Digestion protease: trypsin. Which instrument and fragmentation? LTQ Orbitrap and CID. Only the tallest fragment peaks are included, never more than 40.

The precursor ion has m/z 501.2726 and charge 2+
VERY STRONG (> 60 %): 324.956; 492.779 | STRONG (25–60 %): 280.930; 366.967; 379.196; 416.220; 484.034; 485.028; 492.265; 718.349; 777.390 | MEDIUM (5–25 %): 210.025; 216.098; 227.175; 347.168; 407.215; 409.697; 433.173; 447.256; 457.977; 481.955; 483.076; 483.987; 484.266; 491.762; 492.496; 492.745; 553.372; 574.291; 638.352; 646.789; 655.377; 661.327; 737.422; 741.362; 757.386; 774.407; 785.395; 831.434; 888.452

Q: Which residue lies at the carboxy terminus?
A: R (arginine).

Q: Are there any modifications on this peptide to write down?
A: No, nothing to report.

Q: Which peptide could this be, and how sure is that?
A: LGLGSNIGDR
Confidence: very strong
Other contenders: none close

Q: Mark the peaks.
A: y3 at 347.168, y5 at 574.291, y6 at 661.327, y7 at 718.349, y8 at 831.434, y8^2 at 416.220, y9 at 888.452, b7 at 655.377, y8-H2O^2 at 407.215, b7-NH3 at 638.352, precursor-H2O^2 at 492.265

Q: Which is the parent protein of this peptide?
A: 2-amino-4-hydroxy-6-hydroxymethyldihydropteridine diphosphokinase (folK, A0AAN1ZRY0), residues 6 to 15 (other genes whose proteins hold it: 1).

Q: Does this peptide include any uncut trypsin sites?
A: None.

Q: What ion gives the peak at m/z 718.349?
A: Assignment for m/z 718.349: y7, i.e. the last 7 residues (GSNIGDR), charge 1+.

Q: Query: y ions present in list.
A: y3, y5, y6, y7, y8 and y9.